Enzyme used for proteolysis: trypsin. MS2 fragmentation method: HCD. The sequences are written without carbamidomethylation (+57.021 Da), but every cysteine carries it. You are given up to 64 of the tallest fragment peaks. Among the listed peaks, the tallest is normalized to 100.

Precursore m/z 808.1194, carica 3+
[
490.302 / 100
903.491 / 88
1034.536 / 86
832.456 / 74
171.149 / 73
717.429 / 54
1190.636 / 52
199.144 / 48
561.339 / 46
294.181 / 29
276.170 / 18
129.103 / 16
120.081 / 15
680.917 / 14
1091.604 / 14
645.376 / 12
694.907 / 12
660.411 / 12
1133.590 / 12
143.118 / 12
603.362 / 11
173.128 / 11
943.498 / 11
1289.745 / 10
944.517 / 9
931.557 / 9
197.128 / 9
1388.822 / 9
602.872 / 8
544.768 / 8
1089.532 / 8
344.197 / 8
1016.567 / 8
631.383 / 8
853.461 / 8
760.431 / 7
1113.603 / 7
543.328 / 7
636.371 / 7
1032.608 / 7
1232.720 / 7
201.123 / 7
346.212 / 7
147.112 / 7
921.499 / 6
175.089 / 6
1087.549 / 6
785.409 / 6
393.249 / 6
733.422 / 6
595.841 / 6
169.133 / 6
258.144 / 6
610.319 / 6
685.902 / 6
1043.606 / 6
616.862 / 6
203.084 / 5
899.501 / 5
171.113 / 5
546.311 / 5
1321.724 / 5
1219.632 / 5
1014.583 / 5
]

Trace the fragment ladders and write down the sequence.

The precursor's neutral mass is 2421.336 Da, given m/z 808.1194 and charge 3+.

y ladder, read from the C-terminal end, beginning with water plus a proton (19.018):
y1 147.112: +128.094 = K
y2 294.181: +147.069 = F
y3 393.249: +99.068 = V
y4 490.302: +97.053 = P
y5 561.339: +71.037 = A
y6 660.411: +99.072 = V
y7 717.429: +57.018 = G
y8 832.456: +115.027 = D
y9 903.491: +71.035 = A
y10 1034.536: +131.045 = M
Step from the final y ion to the whole peptide (MH+): 1387.81 = a gap (residues unknown)

b ladder from the N-terminus, baseline proton = 1.007:
b2 199.144: +198.137 = a gap consistent with V + V
b3 346.212: +147.068 = F
b? 931.557: +585.345 = a gap (residues unknown)
b? 1032.608: +101.051 = T
b? 1232.720: +200.112 = a mass that would fit L/I + S, or T + V
b? 1289.745: +57.025 = G
b? 1388.822: +99.077 = V

That gives <gap 198.137>F<gap 585.345>T<gap 200.112>GVMADGVAPVFK; these steps do not settle the rest.

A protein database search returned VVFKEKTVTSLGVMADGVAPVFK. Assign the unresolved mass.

- VV: calculated 198.137, observed 198.137
- KEKTV: calculated 585.349, observed 585.345
- SL: calculated 200.116, observed 200.112
Its calculated mass is 2421.334 Da, and the precursor gives 2421.336.

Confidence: 0.99
Annotated peaks:
  147.112 y1
  294.181 y2
  393.249 y3
  197.128 y3^2
  490.302 y4
  561.339 y5
  660.411 y6
  717.429 y7
  832.456 y8
  903.491 y9
  1034.536 y10
  199.144 b2
  346.212 b3
  931.557 b8
  1032.608 b9
  1232.720 b11
  616.862 b11^2
  1289.745 b12
  645.376 b12^2
  1388.822 b13
  694.907 b13^2
  760.431 b14^2
  853.461 b16^2
  129.103 y1-H2O
  276.170 y2-H2O
  636.371 b12-H2O^2
  685.902 b13-H2O^2
  171.149 a2
  143.118 internal LG-CO
  171.113 internal LG
  173.128 internal TV-CO
  175.089 internal MA-CO
  201.123 internal TV
  203.084 internal MA
  258.144 internal KE
  344.197 internal PVF
  120.081 imm F